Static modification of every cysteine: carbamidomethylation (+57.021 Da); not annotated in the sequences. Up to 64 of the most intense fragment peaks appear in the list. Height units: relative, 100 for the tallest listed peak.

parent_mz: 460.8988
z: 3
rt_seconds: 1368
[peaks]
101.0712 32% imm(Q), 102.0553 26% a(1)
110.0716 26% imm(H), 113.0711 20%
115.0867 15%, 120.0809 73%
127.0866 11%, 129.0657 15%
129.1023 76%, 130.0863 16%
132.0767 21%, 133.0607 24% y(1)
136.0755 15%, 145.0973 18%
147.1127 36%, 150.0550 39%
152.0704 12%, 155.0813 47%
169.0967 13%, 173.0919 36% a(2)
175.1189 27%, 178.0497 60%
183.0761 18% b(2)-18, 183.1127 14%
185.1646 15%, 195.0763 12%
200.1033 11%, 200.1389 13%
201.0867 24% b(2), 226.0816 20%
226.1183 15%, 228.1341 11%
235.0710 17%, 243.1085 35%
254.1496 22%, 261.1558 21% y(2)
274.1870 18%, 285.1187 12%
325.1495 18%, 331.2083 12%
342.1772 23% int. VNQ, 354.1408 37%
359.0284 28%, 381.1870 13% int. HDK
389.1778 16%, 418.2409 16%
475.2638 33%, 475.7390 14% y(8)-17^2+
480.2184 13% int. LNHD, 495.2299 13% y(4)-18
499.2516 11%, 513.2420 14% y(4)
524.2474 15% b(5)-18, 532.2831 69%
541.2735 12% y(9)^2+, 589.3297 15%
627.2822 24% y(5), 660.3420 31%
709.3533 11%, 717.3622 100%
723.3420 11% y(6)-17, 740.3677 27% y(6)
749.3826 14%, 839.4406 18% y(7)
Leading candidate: EAVNQVLNHDKN (prob. 0.99)
Molecular formula: C57H93N19O21; Share of listed intensity explained: 26%; Bond coverage: 8 of 11; From protein: Receptor expression-enhancing protein (zgc:101744, A0A671VCX6); Protein's organism: Sparus aurata; Neutral mass: 1379.675 Da

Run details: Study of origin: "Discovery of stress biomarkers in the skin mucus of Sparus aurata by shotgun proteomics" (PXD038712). The sample comes from Sparus aurata. Recorded for this sample: material: skin mucus; treatment: hypoxia. The protease here was trypsin. These spectra were measured on Q Exactive.